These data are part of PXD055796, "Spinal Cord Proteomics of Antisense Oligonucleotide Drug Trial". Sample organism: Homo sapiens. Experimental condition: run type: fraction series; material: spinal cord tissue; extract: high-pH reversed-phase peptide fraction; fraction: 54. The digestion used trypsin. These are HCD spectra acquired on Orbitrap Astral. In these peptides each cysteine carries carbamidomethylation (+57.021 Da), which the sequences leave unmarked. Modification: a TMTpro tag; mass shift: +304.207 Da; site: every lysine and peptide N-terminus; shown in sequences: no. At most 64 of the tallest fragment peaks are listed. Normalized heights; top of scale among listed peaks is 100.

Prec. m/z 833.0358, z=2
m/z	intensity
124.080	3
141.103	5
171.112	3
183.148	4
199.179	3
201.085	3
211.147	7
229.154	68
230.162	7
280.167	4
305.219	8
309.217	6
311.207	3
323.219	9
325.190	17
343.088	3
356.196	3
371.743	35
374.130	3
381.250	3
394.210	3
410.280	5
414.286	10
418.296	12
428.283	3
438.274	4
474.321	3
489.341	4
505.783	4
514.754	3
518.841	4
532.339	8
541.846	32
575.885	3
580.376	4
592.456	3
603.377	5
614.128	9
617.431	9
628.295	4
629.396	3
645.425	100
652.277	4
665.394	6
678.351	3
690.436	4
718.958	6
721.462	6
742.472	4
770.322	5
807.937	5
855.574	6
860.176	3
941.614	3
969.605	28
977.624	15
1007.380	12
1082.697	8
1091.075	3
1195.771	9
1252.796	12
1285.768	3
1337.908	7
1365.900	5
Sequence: LNLPINIIGLAPL
Confidence: secure
Mods: only the fixed ones | Elemental formula: C73[13C]7H138N16[15N]2O19 | Error: +0.6 ppm | Explained intensity: 48% | Bonds covered: 11 of 12 | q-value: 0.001 | Protein match: Cytosol aminopeptidase (LAP3, P28838) | Species: Homo sapiens | Precursor neutral mass: 1664.057 Da | Stretches of unproven order: P12-L13
Peak annotations: y2+ 229.154, b1+ 418.296, b2+ 532.339, b3+ 645.425, b4+ 742.472, b5+ 855.574, b6+ 969.605, b7+ 1082.697, b8+ 1195.771, b9+ 1252.796, b10+ 1365.900, a3+ 617.431, a6+ 941.614, internal IG 171.112, internal NLPI 438.274